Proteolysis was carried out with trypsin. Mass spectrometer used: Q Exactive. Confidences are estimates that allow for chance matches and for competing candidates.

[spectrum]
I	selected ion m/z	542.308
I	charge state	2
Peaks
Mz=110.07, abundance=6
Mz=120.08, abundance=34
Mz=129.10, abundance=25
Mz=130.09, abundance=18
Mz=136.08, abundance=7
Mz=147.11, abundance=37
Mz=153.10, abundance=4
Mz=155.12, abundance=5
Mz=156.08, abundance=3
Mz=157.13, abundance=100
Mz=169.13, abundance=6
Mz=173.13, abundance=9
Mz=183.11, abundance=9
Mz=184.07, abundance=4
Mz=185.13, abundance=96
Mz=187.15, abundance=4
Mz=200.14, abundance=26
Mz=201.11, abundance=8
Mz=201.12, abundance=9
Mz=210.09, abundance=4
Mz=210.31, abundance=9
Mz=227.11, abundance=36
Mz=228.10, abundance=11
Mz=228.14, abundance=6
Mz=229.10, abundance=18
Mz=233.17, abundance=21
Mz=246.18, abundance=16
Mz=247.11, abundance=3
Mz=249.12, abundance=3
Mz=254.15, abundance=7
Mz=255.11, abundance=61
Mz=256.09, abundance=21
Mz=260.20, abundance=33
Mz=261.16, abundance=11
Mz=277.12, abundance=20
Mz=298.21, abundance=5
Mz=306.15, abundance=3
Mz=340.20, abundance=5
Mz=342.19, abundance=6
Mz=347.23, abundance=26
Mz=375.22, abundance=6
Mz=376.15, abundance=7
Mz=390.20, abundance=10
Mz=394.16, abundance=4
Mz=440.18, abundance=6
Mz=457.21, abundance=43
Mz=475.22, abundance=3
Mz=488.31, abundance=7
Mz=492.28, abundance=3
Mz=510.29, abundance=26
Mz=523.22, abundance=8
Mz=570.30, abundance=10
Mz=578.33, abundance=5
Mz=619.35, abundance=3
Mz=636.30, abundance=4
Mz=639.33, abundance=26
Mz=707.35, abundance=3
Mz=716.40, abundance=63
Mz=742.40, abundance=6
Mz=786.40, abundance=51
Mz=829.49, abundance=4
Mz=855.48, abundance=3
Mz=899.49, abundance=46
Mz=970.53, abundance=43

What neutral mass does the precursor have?
M = (m/z − 1.00728) × 2 = 1082.601 Da.

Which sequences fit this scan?
IALFEYTVK
Probability correct: 99%

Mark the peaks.
Imm-F: 120.08
y1-H2O: 129.10
y1-NH3: 130.09
Imm-Y: 136.08
y1: 147.11
a2: 157.13
internal TV-CO: 173.13
internal TV-H2O: 183.11
b2: 185.13
internal TV: 201.12
internal LF-CO: 233.17
y2: 246.18
internal FE-CO: 249.12
internal LF: 261.16
internal FE: 277.12
b3: 298.21
y3: 347.23
internal EYT-H2O: 376.15
internal LFE: 390.20
internal EYT: 394.16
internal FEY: 440.18
y4-H2O: 492.28
y4: 510.29
y5: 639.33
y6: 786.40
y7: 899.49
y8: 970.53

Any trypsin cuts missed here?
There are none.

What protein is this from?
4-hydroxy-tetrahydrodipicolinate synthase (dapA, Q04796), residues 58 to 66.